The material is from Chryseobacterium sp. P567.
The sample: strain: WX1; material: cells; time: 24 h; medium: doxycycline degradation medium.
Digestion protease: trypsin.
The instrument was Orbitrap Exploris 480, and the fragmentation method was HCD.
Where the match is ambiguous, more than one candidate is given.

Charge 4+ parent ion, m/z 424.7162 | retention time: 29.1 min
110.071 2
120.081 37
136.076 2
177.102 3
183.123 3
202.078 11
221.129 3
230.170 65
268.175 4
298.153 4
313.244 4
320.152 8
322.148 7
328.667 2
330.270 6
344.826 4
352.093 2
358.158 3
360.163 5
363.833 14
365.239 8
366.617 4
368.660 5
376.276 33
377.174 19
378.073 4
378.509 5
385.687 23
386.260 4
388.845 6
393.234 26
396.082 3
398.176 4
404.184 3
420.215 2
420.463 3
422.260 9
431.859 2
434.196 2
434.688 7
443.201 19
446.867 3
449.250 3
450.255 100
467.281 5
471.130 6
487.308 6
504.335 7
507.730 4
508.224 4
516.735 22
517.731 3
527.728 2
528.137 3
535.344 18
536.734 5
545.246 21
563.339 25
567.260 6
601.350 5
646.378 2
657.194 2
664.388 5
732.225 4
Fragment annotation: no ion series assigned
Putative IDs: none found